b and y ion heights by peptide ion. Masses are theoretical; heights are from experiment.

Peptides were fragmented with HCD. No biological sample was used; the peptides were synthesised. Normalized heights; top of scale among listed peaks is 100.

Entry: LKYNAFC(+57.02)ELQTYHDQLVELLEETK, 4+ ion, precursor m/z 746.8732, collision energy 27
147.113 5 y1
242.186 10 b2
248.160 16 y2
310.169 5 y5^2
366.711 5 y6^2
369.203 2 b6^2
377.203 12 y3
405.250 3 b3
431.232 2 y7^2
449.218 4 b7^2
480.766 6 y8^2
485.256 2 y12^3
506.246 44 y4
513.739 9 b8^2
519.293 3 b4
570.281 6 b9^2
573.293 3 y14^3
590.330 11 b5
619.330 57 y5
634.311 4 b10^2
637.961 11 b15^3
675.656 3 b16^3
684.834 2 b11^2
708.679 2 b17^3
727.380 9 y12^2
732.414 55 y6
737.398 15 b6
750.032 2 y18^3
789.388 1 b19^3
808.912 8 y13^2
834.896 1 b13^2
859.436 27 y14^2
861.456 100 y7
892.409 8 b14^2
897.429 7 b7
915.102 1 y22^3
923.465 34 y15^2
946.793 1 b23^3
956.438 65 b15^2
957.800 1 y23^3
960.525 27 y8
980.007 19 y16^2
1012.980 82 b16^2
1026.471 23 b8
1044.528 16 y17^2
1062.515 21 b17^2
1073.609 4 y9
1124.544 11 y18^2
1127.036 28 b18^2
1139.555 6 b9
1183.578 9 b19^2
1198.078 1 y19^2
1201.667 1 y10
1240.120 1 b20^2
1267.614 1 b10
1316.694 3 y11
1453.753 2 y12
1531.725 1 b12
1616.817 1 y13

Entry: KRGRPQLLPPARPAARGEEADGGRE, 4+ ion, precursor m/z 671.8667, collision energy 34
148.060 60 y1
249.667 6 b4^2
285.203 4 b2
418.204 100 y4
418.764 7 b7^2
457.621 6 b12^3
475.306 14 b8^2
533.231 7 y5
538.242 10 y10^2
579.287 10 y17^3
589.364 13 b16^3
604.269 14 y6
608.371 6 b17^3
651.385 10 b18^3
657.805 19 y13^2
694.399 14 b19^3
729.714 12 y21^3
756.421 95 b21^3
868.427 9 y17^2
919.375 12 y9

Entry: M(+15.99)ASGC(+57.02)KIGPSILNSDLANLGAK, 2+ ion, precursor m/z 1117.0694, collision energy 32
147.113 23 y1
219.080 30 b2
275.171 26 y3
388.255 36 y4
502.298 38 y5
573.336 29 y6
651.259 26 b6
686.420 44 y7
764.343 56 b7
774.363 19 b15^2
821.364 18 b8
888.479 24 y9
1002.521 19 y10
1115.605 29 y11
1412.774 30 y14
1469.796 100 y15
1582.880 37 y16

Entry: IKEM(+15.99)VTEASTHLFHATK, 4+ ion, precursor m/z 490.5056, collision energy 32
147.113 67 y1
242.186 12 b2
248.160 22 y2
319.198 15 y3
347.854 6 y9^3
359.694 18 b6^2
427.238 24 y7^2
448.230 23 y12^3
456.257 16 y4
477.761 11 y8^2
481.253 18 y13^3
503.250 8 b9^2
518.264 35 b4
521.277 60 y9^2
556.796 100 y10^2
573.279 10 y15^3
603.325 38 y5
615.977 72 y16^3
617.333 28 b5
621.317 90 y11^2
671.841 65 y12^2
678.845 12 b12^2
716.409 24 y6
847.423 8 b7
853.468 11 y7
1041.548 7 y9

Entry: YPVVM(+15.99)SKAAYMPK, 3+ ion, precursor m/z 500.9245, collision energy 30
147.113 15 y1
244.166 55 y2
261.123 11 b2
360.192 2 b3
375.206 5 y3
411.215 2 b7^2
482.252 3 b9^2
521.757 20 y9^2
538.269 3 y4
571.291 65 y10^2
606.296 2 b5
609.307 10 y5
620.825 66 y11^2
669.351 100 y12^2
680.344 15 y6
808.439 2 y7
895.471 10 y8
963.497 2 b9
1042.506 10 y9
1141.574 7 y10

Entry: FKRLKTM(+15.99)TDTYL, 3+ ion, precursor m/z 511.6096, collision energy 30
132.102 80 y1
276.171 2 b2
295.165 10 y2
432.272 1 b3
461.271 2 b7^2
511.794 9 b8^2
545.356 2 b4
569.308 18 b9^2
619.832 90 b10^2
673.451 3 b5
701.363 100 b11^2
774.498 2 b6
921.534 2 b7
1022.582 1 b8
1137.609 1 b9

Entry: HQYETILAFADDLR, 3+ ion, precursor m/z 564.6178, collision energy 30
175.119 9 y1
266.125 12 b2
288.203 62 y2
330.143 5 b5^2
368.685 14 y6^2
386.685 12 b6^2
403.230 16 y3
429.188 5 b3
443.227 16 b7^2
478.745 5 b8^2
518.257 35 y4
558.231 11 b4
589.294 84 y5
659.278 51 b5
736.362 100 y6
772.362 87 b6
807.400 90 y7
885.446 24 b7
920.484 28 y8
956.484 22 b8

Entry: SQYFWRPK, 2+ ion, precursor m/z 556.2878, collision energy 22
216.098 80 b2
244.166 14 y2
379.161 24 b3
400.267 13 y3
434.709 1 b6^2
448.742 19 y6^2
512.772 7 y7^2
526.230 9 b4
586.346 35 y4
712.309 4 b5
733.414 45 y5
868.410 16 b6
896.478 100 y6

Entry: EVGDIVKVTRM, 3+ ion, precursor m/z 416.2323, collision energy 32
150.058 3 y1
229.118 5 b2
286.140 37 b3
306.159 3 y2
317.689 16 y5^2
367.223 19 y6^2
407.207 20 y3
423.765 12 y7^2
481.279 6 y8^2
506.276 69 y4
509.789 89 y9^2
559.324 5 y10^2
634.370 100 y5
733.439 49 y6
846.523 3 y7

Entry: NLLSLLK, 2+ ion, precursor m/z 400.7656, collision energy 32
147.113 62 y1
228.134 24 b2
260.197 67 y2
287.202 2 y5^2
341.218 6 b3
373.281 20 y3
460.313 100 y4
573.397 77 y5
686.481 15 y6

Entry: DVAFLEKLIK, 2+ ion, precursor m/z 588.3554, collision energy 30
147.113 59 y1
215.103 94 b2
260.197 19 y2
286.140 67 b3
433.208 26 b4
445.789 22 y7^2
481.308 100 y8^2
530.842 14 y9^2
630.419 30 y5
743.503 77 y6
890.571 81 y7
916.514 29 b8
961.608 99 y8